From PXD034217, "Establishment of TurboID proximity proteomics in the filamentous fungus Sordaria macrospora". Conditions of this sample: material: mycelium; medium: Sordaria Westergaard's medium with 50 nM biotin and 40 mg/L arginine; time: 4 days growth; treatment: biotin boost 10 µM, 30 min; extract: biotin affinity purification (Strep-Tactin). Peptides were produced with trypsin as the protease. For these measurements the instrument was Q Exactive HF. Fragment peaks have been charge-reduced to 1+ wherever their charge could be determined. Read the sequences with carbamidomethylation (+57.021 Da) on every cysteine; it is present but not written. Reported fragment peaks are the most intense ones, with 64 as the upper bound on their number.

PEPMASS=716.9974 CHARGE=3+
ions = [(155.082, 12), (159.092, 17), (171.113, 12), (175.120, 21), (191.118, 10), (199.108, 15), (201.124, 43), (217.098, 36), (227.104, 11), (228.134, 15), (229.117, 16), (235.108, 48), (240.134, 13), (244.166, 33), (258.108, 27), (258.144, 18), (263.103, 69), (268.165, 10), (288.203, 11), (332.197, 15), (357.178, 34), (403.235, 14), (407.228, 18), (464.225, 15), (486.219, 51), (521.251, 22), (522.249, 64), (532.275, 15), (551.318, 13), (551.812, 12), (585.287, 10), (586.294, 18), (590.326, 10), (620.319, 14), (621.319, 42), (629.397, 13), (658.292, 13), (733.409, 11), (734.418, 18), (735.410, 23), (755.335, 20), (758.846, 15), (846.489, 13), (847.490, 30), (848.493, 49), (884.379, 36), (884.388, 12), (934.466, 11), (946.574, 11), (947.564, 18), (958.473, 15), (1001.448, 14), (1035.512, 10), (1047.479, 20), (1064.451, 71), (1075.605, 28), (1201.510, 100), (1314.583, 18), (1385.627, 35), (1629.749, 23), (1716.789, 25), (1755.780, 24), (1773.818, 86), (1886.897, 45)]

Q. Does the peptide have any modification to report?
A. No, none to report.

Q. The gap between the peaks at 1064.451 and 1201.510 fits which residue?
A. gap=137.059; residue=histidine (H); residue mass=137.059

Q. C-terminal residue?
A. K = lysine.

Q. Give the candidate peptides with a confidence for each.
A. FDLGSLMALHGESGSDEAGQK, almost certain

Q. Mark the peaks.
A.
m/z 235.108: a2
m/z 258.108: EAG internal
m/z 258.144: y2-NH3
m/z 263.103: b2
m/z 332.197: y3
m/z 403.235: y4
m/z 532.275: y5
m/z 758.846: y15^2+
m/z 1001.448: y20^2+
m/z 1064.451: y11
m/z 1201.510: y12
m/z 1314.583: y13
m/z 1385.627: y14
m/z 1629.749: y16
m/z 1716.789: y17
m/z 1755.780: y18-H2O
m/z 1773.818: y18
m/z 1886.897: y19

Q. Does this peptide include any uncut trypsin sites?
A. No, none.